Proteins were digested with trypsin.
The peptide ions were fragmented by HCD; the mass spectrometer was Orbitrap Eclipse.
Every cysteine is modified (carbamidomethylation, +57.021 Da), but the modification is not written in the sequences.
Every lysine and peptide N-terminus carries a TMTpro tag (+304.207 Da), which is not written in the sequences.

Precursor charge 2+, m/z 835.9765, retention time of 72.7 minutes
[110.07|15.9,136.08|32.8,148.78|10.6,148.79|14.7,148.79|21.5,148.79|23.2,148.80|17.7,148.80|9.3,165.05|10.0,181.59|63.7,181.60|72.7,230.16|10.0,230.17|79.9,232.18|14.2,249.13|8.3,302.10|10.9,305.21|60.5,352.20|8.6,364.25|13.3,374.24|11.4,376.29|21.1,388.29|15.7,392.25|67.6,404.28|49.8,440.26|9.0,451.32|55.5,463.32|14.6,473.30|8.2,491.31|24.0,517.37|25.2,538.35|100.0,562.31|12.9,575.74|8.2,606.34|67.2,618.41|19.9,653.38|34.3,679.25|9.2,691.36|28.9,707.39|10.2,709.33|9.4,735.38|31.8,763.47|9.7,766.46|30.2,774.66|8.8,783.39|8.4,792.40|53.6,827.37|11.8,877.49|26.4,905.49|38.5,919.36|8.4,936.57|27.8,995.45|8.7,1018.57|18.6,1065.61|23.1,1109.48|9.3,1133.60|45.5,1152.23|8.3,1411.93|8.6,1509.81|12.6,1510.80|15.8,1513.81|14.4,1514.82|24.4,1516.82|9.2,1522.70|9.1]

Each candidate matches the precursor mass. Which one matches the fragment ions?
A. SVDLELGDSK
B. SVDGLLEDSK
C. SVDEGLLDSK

Best fit: C
Matching the b and y ions to the spectrum gives 9 for A, 9 for B and 14 for C.

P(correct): 99%
Peak annotations:
451.32,y1
538.35,y2
653.38,y3
766.46,y4
936.57,y6
1065.61,y7
392.25,b1
491.31,b2
606.34,b3
735.38,b4
792.40,b5
905.49,b6
1018.57,b7
1133.60,b8
473.30,b2-18
364.25,a1
463.32,a2
707.39,a4
877.49,a6
302.10,int. DEG
305.21,intact tag